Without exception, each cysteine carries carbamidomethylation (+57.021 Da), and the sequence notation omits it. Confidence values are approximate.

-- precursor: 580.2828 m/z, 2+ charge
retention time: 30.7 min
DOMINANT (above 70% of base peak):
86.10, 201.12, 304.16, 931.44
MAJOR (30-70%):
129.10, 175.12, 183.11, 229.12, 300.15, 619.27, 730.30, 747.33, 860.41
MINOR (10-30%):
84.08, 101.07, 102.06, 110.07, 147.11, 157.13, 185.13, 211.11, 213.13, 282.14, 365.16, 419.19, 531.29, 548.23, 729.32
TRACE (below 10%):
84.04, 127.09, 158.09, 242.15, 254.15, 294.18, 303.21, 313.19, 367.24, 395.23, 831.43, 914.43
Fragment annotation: {"175.12": "y1 +R", "304.16": "y2 +E", "419.19": "y3 +D", "548.23": "y4 +E", "619.27": "y5 +A", "747.33": "y6 +Q", "860.41": "y7 +L", "931.44": "y8 +A", "229.12": "b2 +EV", "300.15": "b3 +A", "158.09": "y1-NH3", "729.32": "y6-H2O", "730.30": "y6-NH3", "365.16": "y6-H2O²⁺", "211.11": "b2-H2O", "282.14": "b3-H2O", "395.23": "b4-H2O", "102.06": "a1", "201.12": "a2", "157.13": "AL-CO internal", "185.13": "AL internal", "242.15": "LQ internal", "313.19": "ALQ internal", "84.04": "imm(E-H2O)", "86.10": "imm(L/I)", "101.07": "imm(Q)"}
Best hit: EVALQAEDER, near certain
Formula: C47H78N14O20 | Monoisotopic mass: 1158.5517 Da | Intensity explained: 81% | Observed mass: 1158.551 Da | Stretches of unproven order: E1-V2

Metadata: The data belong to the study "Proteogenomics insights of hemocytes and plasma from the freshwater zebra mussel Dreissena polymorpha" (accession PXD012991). The sample was obtained from Dreissena polymorpha. The digest was prepared with trypsin. Instrument | Q Exactive.